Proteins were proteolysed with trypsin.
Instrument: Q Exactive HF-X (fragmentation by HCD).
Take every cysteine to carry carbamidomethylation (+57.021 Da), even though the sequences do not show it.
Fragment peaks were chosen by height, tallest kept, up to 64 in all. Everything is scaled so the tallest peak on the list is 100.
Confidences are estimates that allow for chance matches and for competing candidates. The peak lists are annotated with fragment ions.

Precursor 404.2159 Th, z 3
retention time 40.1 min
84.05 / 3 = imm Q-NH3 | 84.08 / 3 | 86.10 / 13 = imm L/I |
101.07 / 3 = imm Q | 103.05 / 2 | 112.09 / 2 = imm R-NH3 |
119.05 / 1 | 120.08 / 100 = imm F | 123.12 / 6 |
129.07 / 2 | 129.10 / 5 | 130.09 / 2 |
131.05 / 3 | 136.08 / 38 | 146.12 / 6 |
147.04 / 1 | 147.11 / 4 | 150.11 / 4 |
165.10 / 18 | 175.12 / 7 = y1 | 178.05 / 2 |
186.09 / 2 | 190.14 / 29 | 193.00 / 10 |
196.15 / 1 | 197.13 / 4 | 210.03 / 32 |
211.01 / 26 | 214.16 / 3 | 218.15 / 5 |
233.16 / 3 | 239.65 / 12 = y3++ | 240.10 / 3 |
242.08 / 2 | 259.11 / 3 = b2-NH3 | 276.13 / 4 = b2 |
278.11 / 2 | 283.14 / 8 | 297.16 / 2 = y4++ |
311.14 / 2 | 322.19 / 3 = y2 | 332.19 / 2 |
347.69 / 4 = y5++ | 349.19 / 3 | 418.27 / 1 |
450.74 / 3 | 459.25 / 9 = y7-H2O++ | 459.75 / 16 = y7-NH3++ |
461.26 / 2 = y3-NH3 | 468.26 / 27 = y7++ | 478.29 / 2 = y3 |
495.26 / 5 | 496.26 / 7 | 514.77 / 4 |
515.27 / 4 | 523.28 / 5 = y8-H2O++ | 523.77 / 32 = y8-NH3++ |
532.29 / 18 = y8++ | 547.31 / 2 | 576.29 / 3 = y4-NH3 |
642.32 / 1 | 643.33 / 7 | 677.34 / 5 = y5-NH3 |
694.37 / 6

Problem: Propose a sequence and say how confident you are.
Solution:
* FQQLTDRFR, probability 99%